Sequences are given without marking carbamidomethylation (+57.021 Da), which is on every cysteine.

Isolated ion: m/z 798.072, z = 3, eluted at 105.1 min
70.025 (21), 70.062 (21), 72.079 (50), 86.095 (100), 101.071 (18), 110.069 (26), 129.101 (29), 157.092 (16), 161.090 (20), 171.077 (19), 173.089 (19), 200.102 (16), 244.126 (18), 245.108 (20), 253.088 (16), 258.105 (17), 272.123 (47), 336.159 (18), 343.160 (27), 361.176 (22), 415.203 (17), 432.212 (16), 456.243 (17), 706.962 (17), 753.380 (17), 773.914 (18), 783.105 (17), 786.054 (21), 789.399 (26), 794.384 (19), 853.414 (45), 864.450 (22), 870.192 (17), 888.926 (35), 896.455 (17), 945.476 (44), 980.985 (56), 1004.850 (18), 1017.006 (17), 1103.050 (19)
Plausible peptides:
1. STTAAALAEAFDLEHISGGDIFR - 90%
Calculated monoisotopic mass: 2391.1707 Da; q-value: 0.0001; Protein: Cytidylate kinase (cmk, I3R7I0); Organism: Haloferax mediterranei; Neutral mass: 2391.194 Da
Annotation:
m/z 86.10: L/I immonium
m/z 110.07: H immonium
m/z 161.09: a(2)
m/z 171.08: b(2)-H2O
m/z 272.12: b(3)-H2O
m/z 343.16: b(4)-H2O
m/z 361.18: b(4)
m/z 432.21: b(5)
m/z 753.38: y(13)++
m/z 853.41: y(15)++
m/z 864.45: y(8)
m/z 888.93: y(16)++
m/z 945.48: y(17)++
m/z 980.99: y(18)++

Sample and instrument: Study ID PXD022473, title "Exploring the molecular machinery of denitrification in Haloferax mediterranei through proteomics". Organism(s): Haloferax mediterranei ATCC 33500. Proteolysis was carried out with trypsin. The spectra were recorded with CID fragmentation.